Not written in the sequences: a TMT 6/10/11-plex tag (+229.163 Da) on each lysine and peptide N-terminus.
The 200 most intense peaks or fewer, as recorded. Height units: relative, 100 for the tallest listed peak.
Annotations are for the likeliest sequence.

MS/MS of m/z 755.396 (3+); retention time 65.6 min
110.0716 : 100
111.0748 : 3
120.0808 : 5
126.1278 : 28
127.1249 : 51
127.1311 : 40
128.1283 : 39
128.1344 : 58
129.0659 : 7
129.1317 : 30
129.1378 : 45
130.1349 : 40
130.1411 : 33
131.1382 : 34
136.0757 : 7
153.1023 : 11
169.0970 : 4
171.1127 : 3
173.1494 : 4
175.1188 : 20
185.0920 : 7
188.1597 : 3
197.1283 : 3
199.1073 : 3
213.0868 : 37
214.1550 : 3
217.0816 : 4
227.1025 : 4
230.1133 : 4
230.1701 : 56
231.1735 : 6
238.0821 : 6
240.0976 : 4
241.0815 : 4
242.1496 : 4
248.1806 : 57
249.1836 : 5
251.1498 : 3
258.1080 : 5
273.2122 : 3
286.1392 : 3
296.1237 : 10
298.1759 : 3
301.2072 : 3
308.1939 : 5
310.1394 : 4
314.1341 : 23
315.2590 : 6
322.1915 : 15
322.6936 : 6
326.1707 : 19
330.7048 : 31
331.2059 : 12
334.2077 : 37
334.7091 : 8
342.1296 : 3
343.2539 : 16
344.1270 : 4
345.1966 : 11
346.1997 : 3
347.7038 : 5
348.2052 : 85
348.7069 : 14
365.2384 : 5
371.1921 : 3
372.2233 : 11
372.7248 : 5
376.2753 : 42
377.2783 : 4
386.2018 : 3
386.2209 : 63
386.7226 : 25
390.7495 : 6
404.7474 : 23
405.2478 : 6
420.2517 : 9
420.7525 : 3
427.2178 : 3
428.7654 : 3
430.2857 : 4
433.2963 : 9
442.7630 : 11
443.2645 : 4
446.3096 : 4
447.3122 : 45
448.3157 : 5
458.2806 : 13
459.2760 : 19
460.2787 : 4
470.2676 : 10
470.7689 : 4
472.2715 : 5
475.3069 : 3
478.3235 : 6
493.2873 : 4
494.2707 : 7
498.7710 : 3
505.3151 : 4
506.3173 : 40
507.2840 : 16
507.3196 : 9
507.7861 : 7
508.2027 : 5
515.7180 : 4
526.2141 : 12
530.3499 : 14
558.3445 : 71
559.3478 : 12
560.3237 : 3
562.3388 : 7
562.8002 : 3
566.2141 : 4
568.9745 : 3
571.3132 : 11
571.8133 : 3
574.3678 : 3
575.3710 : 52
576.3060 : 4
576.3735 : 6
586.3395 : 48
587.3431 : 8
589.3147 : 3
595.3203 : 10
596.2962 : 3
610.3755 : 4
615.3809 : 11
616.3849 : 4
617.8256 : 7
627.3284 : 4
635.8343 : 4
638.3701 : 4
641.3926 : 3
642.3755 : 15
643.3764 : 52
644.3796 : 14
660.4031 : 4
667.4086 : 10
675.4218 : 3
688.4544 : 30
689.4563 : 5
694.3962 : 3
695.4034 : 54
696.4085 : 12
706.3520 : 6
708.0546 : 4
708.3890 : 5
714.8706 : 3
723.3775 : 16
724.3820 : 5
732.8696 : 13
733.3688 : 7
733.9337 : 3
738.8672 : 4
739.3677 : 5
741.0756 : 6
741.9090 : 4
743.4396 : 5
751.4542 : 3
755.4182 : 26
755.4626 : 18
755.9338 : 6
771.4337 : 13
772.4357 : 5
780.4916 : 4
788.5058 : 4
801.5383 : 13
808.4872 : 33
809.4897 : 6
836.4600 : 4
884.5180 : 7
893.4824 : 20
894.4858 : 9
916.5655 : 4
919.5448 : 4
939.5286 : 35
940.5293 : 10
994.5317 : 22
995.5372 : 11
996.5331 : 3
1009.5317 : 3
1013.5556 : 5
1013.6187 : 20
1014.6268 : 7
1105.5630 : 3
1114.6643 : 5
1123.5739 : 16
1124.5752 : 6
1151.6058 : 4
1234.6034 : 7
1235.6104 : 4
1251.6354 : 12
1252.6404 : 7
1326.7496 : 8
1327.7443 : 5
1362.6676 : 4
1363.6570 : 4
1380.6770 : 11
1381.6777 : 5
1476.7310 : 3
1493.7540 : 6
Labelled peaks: y1 at 175.1188, y4 at 494.2707, y5 at 595.3203, y6 at 723.3775, y7 at 836.4600, y8 at 893.4824, y9 at 994.5317, y10 at 1123.5739, y11 at 1251.6354, y12 at 1380.6770, y13 at 1493.7540, b1 at 343.2539, b2 at 506.3173, b3 at 643.3764, b3(2+) at 322.1915, b4 at 771.4337, b4(2+) at 386.2209, b5 at 884.5180, b5(2+) at 442.7630, b6 at 1013.5556, b6(2+) at 507.2840, b7(2+) at 571.3132, b8(2+) at 635.8343, b10(2+) at 714.8706, y6-17 at 706.3520, y10-18 at 1105.5630, y11-17 at 1234.6034, y12-18 at 1362.6676, y13-17 at 1476.7310, y13-17(2+) at 738.8672, b6-17(2+) at 498.7710, b7-17(2+) at 562.8002, a1 at 315.2590, a2 at 478.3235, a3 at 615.3809, a4 at 743.4396, int. QLE at 371.1921, immonium H at 110.0716, immonium Y at 136.0757, whole tag at 230.1701, reporter at 126.1278, reporter at 127.1249, reporter at 127.1311, reporter at 128.1283, reporter at 128.1344, reporter at 129.1317, reporter at 129.1378, reporter at 130.1349, reporter at 130.1411, reporter at 131.1382, immonium H M+1 at 111.0748, whole tag M+1 at 231.1735, b3(2+) M+1 at 322.6936, b4(2+) M+1 at 386.7226, b5(2+) M+1 at 443.2645, b2 M+1 at 507.3196, b6(2+) M+1 at 507.7861, b7(2+) M+1 at 571.8133, a3 M+1 at 616.3849, b3 M+1 at 644.3796, y6 M+1 at 724.3820, y13-17(2+) M+1 at 739.3677, b4 M+1 at 772.4357, y8 M+1 at 894.4858, y9 M+1 at 995.5372, y9 M+2 at 996.5331, y10 M+1 at 1124.5752, y11-17 M+1 at 1235.6104, y12-18 M+1 at 1363.6570, y12 M+1 at 1381.6777
Peptide matches:
#1 LYHQLEQETGIQTGYVR | confident
Elemental formula: C98[13C]4H159N26[15N]O31
Share of listed intensity explained: 45%
Cleavages seen: 14 of 16
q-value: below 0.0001
Source protein: Pyruvate dehydrogenase phosphatase regulatory subunit, mitochondrial (PDPR, F6YND8)
Position in protein: 107-123
Organism: Equus caballus
Precursor neutral mass: 2263.166 Da
Likely co-fragmented peptide: TQVHIMPDTPDIIQAK/3 at m/z 755.76, with y1 at 376.2753, y2 at 447.3122, b2 at 459.2760, b3 at 558.3445, y3 at 575.3710, y4 at 688.4544, b4 at 695.4034, y5 at 801.5383, b5 at 808.4872, y6 at 916.5655, b6 at 939.5286, y7 at 1013.6187, y8 at 1114.6643, b8 at 1151.6058, b9 at 1252.6404, y10 at 1326.7496

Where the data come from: The biological source of the sample is Equus caballus. Recorded for this sample: strain: Warmblood; material: gluteus medius muscle; mixed groups: myofibrillar myopathy and control horses in one TMT10 set; extract: RIPA buffer protein extract, tryptic peptides. Protein cleavage by trypsin. MS used: Q Exactive HF.